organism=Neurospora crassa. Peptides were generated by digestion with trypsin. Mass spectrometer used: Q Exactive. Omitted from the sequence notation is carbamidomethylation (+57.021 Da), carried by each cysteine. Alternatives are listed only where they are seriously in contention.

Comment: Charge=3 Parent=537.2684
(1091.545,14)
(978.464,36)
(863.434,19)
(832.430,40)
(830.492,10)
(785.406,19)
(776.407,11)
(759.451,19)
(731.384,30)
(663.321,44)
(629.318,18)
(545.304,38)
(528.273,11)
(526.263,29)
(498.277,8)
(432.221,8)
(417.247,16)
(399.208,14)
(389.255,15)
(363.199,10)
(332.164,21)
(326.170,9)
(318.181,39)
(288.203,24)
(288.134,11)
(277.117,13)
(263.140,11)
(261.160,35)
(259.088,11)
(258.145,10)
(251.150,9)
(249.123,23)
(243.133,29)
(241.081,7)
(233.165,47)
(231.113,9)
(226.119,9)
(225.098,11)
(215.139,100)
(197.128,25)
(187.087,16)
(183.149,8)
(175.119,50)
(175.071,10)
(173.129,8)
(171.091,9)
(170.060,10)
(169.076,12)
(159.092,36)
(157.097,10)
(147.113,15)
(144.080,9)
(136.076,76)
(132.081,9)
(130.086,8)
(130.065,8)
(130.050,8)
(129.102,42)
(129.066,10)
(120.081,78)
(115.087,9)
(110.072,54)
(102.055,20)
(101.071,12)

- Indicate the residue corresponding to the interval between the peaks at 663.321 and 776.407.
  Gap 113.086: leucine or isoleucine (L/I), residue mass 113.084.

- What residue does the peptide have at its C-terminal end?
  Arginine, i.e. R.

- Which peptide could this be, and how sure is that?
  LEEFIDSIHYSTR - 0.99

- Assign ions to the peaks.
  175.119	y1 +R
363.199	y3 +ST
526.263	y4 +Y
663.321	y5 +H
332.164	y5++
776.407	y6 +I
863.434	y7 +S
432.221	y7++
978.464	y8 +D
1091.545	y9 +I
243.133	b2 +LE
215.139	a2
233.165	internal FI-CO
249.123	internal EF-CO
251.150	internal IH
261.160	internal FI
277.117	internal EF
102.055	E immonium
110.072	H immonium
120.081	F immonium
136.076	Y immonium